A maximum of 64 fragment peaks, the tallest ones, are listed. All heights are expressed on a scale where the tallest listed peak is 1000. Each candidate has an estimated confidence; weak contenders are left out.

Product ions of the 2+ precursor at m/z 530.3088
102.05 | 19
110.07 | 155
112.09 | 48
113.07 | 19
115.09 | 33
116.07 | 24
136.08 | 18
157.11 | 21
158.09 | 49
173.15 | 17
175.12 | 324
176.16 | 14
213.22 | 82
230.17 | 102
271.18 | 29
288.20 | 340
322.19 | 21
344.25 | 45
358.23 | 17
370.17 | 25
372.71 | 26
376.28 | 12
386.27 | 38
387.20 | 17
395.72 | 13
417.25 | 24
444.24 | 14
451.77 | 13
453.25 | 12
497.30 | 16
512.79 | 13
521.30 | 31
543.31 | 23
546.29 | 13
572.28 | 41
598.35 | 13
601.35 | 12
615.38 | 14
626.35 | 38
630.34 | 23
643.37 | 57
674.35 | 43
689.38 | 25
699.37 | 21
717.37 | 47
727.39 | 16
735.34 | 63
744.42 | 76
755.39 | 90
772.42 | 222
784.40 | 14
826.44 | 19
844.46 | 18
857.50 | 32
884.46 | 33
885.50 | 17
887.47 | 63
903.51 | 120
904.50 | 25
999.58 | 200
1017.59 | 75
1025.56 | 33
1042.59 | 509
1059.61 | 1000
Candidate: [+229.1629]-REGAEIR [likely]
Ion assignments: 175.12 = y1, 288.20 = y2, 417.25 = y3, 674.35 = y6, 386.27 = b1, 643.37 = b4, 322.19 = b4^2+, 772.42 = b5, 885.50 = b6, 157.11 = y1-H2O, 158.09 = y1-NH3, 271.18 = y2-NH3, 497.30 = b2-H2O, 626.35 = b4-NH3, 755.39 = b5-NH3, 615.38 = a4, 744.42 = a5, 857.50 = a6, 521.30 = parent-H2O^2+, 1059.61 = parent, 102.05 = imm. E, 112.09 = imm. R-NH3, 230.17 = whole tag

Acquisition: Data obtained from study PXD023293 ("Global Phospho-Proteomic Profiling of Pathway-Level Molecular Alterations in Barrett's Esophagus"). The sample was taken from Homo sapiens. Proteins were cut into peptides with trypsin. MS instrument: Q Exactive HF-X. Fragment peaks have been charge-reduced to 1+ wherever their charge could be determined.